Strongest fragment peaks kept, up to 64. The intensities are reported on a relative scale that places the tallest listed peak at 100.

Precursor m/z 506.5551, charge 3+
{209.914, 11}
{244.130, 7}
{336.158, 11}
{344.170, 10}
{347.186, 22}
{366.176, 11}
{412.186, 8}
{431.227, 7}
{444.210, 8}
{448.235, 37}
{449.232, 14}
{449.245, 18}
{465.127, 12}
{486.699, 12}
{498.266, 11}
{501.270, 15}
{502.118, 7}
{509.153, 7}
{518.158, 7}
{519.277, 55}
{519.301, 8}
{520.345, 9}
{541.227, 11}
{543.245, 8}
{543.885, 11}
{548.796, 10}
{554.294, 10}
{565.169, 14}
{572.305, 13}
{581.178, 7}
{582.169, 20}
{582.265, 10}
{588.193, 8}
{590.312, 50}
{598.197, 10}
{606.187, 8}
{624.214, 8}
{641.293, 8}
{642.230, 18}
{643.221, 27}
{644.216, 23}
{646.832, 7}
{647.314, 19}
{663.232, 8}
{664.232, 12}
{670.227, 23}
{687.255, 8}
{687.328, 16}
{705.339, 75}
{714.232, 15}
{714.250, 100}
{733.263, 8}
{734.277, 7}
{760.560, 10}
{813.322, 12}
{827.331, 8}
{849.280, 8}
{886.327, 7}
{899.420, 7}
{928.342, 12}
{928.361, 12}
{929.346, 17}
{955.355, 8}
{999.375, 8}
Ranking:
1. GETTTEAVDAATAEK, carrying an aluminium ion in place of three protons (+23.958 Da) at an undetermined site, fairly high
Protein match: Immunoglobulin G-binding protein G (spg, P06654)
Position in protein: 240-254
Species: Streptococcus sp.
Measured neutral mass: 1516.643 Da
Annotated peaks: 347.186 -> y3, 448.235 -> y4, 519.277 -> y5, 590.312 -> y6, 705.339 -> y7, 643.221 -> b6, 714.250 -> b7, 813.322 -> b8, 928.342 -> b9, 999.375 -> b10, 501.270 -> y5-18, 572.305 -> y6-18, 687.328 -> y7-18, 344.170 -> y7-18^2, 244.130 -> int AAT

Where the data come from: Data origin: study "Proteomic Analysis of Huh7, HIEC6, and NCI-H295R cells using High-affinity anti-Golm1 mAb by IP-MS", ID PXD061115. The sample was sourced from Homo sapiens. Experimental condition: strain: NCI-H295R; treatment: anti-Golm1 (GP73) antibody pull-down; extract: immunoprecipitation. The protease here was trypsin. Tandem mass spectra were obtained on Bruker Daltonics timsTOF series.